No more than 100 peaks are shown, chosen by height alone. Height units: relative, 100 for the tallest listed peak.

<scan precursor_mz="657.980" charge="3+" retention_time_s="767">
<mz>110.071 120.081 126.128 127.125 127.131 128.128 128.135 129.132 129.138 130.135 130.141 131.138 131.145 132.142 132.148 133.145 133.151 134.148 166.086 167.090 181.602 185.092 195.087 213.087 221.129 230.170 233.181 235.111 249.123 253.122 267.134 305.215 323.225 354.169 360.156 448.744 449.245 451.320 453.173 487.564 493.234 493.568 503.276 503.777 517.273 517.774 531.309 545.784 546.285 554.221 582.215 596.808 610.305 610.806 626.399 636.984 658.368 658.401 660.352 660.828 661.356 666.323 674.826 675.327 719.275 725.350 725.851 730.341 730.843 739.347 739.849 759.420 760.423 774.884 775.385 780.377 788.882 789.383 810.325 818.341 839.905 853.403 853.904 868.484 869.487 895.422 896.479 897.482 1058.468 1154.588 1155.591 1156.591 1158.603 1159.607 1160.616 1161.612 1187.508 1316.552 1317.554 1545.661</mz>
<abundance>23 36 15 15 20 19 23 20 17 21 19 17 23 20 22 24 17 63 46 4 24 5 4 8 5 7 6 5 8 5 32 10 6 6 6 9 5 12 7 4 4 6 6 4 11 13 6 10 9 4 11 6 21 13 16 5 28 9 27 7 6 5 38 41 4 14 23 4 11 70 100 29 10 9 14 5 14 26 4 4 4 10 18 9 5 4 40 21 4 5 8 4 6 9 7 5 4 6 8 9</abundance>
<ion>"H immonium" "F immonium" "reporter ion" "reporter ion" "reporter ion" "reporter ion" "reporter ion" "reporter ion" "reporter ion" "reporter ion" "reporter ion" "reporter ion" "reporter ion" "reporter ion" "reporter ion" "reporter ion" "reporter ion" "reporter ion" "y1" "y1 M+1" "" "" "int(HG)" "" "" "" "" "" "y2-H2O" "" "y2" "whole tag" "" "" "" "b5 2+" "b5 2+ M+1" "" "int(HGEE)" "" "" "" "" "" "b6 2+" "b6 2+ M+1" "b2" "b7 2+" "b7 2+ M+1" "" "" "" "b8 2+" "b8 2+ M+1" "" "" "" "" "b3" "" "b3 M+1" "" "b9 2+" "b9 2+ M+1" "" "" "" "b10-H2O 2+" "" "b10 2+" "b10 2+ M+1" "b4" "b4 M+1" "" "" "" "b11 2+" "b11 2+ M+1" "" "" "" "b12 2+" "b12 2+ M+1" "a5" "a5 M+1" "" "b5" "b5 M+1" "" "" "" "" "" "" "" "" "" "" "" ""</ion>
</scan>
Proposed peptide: (tmtpro)-PEEVHHGEEEVETF
ID confidence: 0.99
Alternatives: none close
Elemental formula: C80[13C]7H127N19[15N]2O31
Calculated mass: 1970.9182 Da
Backbone bonds with an ion: 12 of 13
Protein: Heat shock protein HSP 90-beta (Hsp90ab1, P11499)
Taxon: Mus musculus
Neutral mass: 1970.918 Da
Order not fixed by the main ion series: P1-E2

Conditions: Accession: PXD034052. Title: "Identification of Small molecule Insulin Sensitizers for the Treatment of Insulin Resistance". The sample was sourced from Mus musculus. The sample: multiplex: pooled TMTpro-16plex channels of mixed experimental conditions. Digestion was done with trypsin. Acquired on Orbitrap Eclipse with HCD.